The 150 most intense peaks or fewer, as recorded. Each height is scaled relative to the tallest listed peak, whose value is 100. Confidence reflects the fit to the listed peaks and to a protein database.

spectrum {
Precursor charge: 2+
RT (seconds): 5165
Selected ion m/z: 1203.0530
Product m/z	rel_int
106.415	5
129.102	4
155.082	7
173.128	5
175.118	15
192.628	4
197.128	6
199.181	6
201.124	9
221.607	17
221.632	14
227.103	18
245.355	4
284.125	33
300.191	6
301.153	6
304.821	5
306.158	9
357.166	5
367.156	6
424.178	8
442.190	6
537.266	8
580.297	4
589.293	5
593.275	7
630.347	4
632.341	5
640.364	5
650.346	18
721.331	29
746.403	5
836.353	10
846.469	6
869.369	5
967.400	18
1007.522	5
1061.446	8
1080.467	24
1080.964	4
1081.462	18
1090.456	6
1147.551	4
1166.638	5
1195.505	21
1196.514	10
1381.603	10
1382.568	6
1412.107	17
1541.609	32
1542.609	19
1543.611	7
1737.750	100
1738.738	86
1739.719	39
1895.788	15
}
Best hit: LLGPEGTPVC[Carbamidomethyl]WDLMDQTGEMR 0.99
Mods: carbamidomethylation on C10 | Error: +2.2 ppm | Share of listed intensity explained: 70% | Bond coverage: 13 of 20 | Protein match: Glycine N-acyltransferase (GLYAT, Q6IB77) | Neutral mass: 2404.091 Da
Ion assignments: 175.12 is y1 | 306.16 is y2 | 593.28 is y5 | 721.33 is y6 | 836.35 is y7 | 967.40 is y8 | 1080.47 is y9 | 1195.51 is y10 | 1381.60 is y11 | 1541.61 is y12 | 1737.75 is y14 | 869.37 is y14++ | 1895.79 is y16 | 1061.45 is y18++ | 650.35 is b7-H2O | 846.47 is b9-H2O | 199.18 is a2 | 155.08 is GP internal | 197.13 is PV internal | 227.10 is PE internal | 284.13 is GPE internal | 1081.46 is y9 iso1 | 1196.51 is y10 iso1 | 1542.61 is y12 iso1 | 1543.61 is y12 iso2 | 1738.74 is y14 iso1

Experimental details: The analysed material came from Homo sapiens. Peptides were fragmented with HCD.